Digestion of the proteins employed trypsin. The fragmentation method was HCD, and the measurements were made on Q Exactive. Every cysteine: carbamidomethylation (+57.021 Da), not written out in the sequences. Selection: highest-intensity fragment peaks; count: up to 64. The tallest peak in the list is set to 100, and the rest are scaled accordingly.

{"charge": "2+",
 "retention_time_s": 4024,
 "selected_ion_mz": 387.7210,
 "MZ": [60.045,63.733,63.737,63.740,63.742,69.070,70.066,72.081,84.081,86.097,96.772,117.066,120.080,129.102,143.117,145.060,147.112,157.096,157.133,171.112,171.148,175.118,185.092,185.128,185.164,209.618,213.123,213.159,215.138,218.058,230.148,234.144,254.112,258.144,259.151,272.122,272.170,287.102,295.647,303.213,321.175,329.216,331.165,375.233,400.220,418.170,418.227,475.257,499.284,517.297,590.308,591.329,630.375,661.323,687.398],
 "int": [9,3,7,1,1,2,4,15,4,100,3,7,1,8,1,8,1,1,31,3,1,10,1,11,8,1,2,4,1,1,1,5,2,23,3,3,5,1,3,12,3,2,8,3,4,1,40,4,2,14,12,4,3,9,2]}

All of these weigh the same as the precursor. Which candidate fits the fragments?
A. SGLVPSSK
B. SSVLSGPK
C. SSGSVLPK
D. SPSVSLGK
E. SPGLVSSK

It's A: SGLVPSSK. Counting the matched b and y ions gives 11 for A, 2 for B, 2 for C, 4 for D and 5 for E.

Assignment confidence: high, 99%
Ion assignments:
60.05,a1
70.07,imm(P)
72.08,imm(V)
84.08,imm(K-NH3)
86.10,imm(L/I)
117.07,a2
129.10,y1-H2O
143.12,int. GL-CO
145.06,b2
147.11,y1
157.10,int. PS-CO
171.11,int. GL
185.09,int. PS
185.16,int. LV-CO
209.62,y4++
213.16,int. LV
230.15,a3
234.14,y2
254.11,int. PSS-H2O
258.14,b3
259.15,y5++
272.12,int. PSS
321.18,y3
400.22,y4-H2O
418.23,y4
499.28,y5-H2O
517.30,y5
630.38,y6
687.40,y7